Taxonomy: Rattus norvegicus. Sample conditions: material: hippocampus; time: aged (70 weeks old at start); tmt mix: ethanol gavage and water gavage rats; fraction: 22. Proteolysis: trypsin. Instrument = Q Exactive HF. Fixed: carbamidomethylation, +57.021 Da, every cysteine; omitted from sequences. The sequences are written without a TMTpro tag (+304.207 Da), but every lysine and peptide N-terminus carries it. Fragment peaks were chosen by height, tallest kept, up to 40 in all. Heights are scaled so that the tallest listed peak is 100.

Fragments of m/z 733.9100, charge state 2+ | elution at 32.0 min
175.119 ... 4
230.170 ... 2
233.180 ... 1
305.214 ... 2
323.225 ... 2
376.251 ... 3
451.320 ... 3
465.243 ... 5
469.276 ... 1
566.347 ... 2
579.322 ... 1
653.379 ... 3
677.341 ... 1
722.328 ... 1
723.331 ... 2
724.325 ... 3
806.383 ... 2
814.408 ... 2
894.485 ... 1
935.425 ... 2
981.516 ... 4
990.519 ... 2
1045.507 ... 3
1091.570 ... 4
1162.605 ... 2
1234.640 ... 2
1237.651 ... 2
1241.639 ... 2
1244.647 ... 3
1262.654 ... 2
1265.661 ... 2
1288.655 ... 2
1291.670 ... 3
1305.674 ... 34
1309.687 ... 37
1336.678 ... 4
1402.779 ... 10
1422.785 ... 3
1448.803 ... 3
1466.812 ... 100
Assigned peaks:
1466.812: p
1091.570: y11
175.119: y1
981.516: b8
376.251: b1
990.519: y10
305.214: intact tag
469.276: y4-NH3
894.485: b7
Peptide: ATTSASASPTLR (probable, 90%)
Calculated mass: 1465.8061 Da
Precursor error: -0.5 ppm
From protein: Auxilin (Dnajc6, A0A8I6AMT9)
Organism: Rattus norvegicus
Observed mass: 1465.805 Da
Stretches of unproven order: T3-A7, P9-L11